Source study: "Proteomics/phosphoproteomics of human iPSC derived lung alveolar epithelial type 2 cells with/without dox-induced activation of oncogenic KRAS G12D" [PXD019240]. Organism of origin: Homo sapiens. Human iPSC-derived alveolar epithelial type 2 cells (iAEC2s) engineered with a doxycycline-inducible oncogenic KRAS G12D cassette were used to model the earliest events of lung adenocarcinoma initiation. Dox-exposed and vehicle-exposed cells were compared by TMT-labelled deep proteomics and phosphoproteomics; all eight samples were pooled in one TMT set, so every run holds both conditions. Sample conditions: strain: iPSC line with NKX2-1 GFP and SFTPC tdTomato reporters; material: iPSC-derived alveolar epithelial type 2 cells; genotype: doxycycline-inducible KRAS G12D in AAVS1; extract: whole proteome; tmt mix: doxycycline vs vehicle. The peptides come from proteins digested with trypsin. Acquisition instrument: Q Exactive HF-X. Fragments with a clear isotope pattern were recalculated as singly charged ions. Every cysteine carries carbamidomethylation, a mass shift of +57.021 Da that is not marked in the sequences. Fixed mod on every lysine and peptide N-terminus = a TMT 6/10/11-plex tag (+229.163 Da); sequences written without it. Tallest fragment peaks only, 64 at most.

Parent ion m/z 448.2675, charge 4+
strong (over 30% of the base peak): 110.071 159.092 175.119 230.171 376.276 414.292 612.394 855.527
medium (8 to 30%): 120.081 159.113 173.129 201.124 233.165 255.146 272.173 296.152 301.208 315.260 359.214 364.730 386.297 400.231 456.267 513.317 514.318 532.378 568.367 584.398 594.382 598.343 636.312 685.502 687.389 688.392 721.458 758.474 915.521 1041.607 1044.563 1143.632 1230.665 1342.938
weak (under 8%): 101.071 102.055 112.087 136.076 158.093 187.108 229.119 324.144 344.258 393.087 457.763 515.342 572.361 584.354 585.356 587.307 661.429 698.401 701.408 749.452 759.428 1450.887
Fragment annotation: 102.055 [Imm-E] | 110.071 [Imm-H] | 112.087 [Imm-R-17] | 158.093 [y1-17] | 159.092 [Imm-W] | 175.119 [y1] | 230.171 [intact tag] | 296.152 [int(HW-28)] | 315.260 [a1] | 324.144 [int(HW)] | 386.297 [a2] | 414.292 [b2] | 532.378 [y2] | 584.398 [a4] | 594.382 [b4-18] | 612.394 [b4] | 721.458 [a5] | 749.452 [b5] | 758.474 [y4] | 855.527 [y5] | 1041.607 [y6]
Possible peptides: {"LAPTHWPPEKR": "firm"}
Formula: C78[13C]8H134N20[15N]2O19; Mass error: +0.2 ppm; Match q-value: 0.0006; Source protein: GDP-fucose protein O-fucosyltransferase 1 (POFUT1, Q9H488); Organism: Homo sapiens; Observed mass: 1789.041 Da